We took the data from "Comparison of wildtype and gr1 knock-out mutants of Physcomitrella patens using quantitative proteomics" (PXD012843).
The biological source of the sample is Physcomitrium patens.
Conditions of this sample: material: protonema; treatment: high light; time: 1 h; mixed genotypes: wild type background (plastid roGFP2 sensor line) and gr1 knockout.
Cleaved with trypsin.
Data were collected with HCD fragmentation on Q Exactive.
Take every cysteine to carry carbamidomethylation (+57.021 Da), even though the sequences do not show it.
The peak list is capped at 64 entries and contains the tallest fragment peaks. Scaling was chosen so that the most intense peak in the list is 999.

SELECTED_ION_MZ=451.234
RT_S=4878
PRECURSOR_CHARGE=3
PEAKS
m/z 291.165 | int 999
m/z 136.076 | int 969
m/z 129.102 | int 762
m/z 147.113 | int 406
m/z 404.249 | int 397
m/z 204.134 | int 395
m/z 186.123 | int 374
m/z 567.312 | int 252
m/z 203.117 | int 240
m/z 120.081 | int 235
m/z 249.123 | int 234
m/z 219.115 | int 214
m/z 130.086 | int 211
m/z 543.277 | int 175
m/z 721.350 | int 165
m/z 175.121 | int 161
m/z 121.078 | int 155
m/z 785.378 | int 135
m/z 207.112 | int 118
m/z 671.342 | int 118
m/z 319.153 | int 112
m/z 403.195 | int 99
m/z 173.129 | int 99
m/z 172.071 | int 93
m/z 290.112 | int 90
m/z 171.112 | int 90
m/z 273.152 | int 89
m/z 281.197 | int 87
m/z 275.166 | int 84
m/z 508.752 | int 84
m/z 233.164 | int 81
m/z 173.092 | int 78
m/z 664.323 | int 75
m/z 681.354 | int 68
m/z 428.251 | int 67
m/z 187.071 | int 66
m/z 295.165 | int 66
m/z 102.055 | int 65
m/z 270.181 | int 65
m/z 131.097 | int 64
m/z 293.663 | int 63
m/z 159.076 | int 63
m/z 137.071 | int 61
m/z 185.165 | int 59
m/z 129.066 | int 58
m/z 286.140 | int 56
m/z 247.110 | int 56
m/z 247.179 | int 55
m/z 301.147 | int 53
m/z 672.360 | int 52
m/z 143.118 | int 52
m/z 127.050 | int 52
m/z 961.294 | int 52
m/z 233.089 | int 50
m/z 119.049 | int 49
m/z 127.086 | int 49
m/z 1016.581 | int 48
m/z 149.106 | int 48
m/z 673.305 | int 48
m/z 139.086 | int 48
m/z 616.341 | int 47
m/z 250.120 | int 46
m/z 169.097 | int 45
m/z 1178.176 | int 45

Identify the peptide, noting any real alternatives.
GKLEDAGNYLSGK
Match probability: 0.99

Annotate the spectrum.
y3: 291.165
Imm-Y: 136.076
y1-H2O: 129.102
y1: 147.113
y4: 404.249
y2: 204.134
b2: 186.123
y5: 567.312
y1-NH3: 130.086
b5: 543.277
y7-NH3: 721.350
b8: 785.378
internal GN: 172.071
y3-H2O: 273.152
b3-H2O: 281.197
y6-NH3: 664.323
y6: 681.354
b4: 428.251
internal DA: 187.071
Imm-E: 102.055
internal DA-CO: 159.076
internal AG: 129.066
b2-NH3: 169.097

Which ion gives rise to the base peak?
m/z 291.165 is y3: the last 3 residues (SGK), charge 1+.